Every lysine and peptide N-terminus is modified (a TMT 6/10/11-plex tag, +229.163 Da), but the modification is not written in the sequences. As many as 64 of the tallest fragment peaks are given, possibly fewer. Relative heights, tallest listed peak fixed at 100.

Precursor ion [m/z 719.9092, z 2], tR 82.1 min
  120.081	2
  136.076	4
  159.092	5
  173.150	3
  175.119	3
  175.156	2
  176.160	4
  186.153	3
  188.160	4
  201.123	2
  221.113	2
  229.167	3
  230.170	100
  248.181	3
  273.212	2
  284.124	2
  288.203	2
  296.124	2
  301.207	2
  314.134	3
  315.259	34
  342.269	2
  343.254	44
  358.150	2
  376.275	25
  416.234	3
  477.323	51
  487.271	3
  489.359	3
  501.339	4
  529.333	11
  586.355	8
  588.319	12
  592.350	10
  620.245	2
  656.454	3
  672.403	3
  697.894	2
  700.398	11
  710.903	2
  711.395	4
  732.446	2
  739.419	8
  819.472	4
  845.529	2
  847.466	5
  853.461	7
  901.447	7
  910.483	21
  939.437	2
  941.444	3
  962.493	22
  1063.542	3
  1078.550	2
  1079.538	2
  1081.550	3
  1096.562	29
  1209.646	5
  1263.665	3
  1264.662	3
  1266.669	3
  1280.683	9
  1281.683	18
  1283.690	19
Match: IWGNFDTK
ID confidence: 0.99
PTMs: only the fixed ones
Calculated mass: 1437.8022 Da
Mass error: +1.1 ppm
Measured neutral mass: 1437.804 Da
Marked peaks:
- 120.081: imm F
- 159.092: imm W
- 230.170: cleaved tag
- 315.259: a1
- 343.254: b1
- 358.150: int. WGN
- 376.275: y1
- 477.323: y2
- 501.339: a2
- 529.333: b2
- 586.355: b3
- 592.350: y3
- 672.403: a4
- 700.398: b4
- 710.903: precursor-H2O++
- 711.395: precursor-NH3++
- 739.419: y4
- 819.472: a5
- 847.466: b5
- 853.461: y5
- 910.483: y6
- 962.493: b6
- 1063.542: b7
- 1078.550: y7-H2O
- 1079.538: y7-NH3
- 1096.562: y7

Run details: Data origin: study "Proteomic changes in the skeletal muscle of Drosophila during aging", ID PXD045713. The sample was taken from Drosophila melanogaster. Sample details: run type: fraction series; strain: w1118; material: thorax (skeletal muscle), male; mixed conditions: age 1 week and 8 weeks; fraction: 9. Proteins were subjected to digestion with trypsin. The measurements used Orbitrap Fusion as the mass spectrometer and HCD for fragmentation.